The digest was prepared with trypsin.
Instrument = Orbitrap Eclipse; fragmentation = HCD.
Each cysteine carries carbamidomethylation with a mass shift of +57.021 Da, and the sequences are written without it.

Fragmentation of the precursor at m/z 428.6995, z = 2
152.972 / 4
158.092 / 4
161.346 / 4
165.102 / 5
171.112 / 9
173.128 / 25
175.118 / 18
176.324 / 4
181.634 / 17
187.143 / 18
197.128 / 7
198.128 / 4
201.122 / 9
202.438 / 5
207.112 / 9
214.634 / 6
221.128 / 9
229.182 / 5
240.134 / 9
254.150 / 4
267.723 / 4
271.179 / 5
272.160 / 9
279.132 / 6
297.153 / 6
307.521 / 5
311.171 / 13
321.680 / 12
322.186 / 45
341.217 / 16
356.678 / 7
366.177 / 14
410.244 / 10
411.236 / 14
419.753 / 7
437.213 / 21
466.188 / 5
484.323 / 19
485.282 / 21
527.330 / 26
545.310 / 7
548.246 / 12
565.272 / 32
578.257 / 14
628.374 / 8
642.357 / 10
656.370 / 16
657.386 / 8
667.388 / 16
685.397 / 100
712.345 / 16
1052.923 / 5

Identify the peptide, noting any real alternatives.
GSFQDFR (99%)

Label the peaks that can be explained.
158.092 [y1-NH3]; 175.118 [y1]; 322.186 [y2]; 437.213 [y3]; 548.246 [y4-NH3]; 565.272 [y4]; 712.345 [y5]

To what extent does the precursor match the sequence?
Compared with the calculated m/z (428.7010), the error amounts to -3.6 ppm.

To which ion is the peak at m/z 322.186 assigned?
The signal at m/z 322.186 corresponds to y2, namely the last 2 residues (FR), charge 1+.

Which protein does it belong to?
Autophagy-related protein 27 (ATG27, P46989), residues 226 to 232.

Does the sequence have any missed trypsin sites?
No.